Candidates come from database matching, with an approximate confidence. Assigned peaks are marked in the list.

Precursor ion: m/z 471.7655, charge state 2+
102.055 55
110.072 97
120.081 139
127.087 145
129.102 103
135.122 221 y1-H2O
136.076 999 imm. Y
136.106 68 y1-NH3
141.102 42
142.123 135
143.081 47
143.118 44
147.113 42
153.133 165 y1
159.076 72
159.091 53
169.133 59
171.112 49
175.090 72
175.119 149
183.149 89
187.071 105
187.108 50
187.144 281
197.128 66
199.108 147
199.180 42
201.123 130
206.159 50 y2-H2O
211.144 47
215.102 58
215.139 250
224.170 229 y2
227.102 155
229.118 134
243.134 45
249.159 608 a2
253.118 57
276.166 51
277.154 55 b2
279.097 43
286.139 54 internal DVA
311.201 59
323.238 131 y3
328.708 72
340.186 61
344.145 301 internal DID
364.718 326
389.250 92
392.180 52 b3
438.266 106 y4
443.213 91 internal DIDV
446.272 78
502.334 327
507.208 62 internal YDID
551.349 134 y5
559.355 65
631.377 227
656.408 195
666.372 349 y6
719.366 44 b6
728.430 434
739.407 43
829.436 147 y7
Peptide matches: {"LYDIDVAK(+6.02)": "very strong"}
Modifications: a heavy SILAC label on K8 | Chemical formula: C37[13C]6H69N9O14 | Precursor error: -0.1 ppm | Taxon: Mus musculus | Precursor neutral mass: 941.516 Da | Residues whose order the peaks leave open: none

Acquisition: Derived from Mus musculus. Experimental condition: treatment: pulsed SILAC heavy lysine diet. Enzymatic digestion was performed using trypsin. Peptide fragmentation: HCD.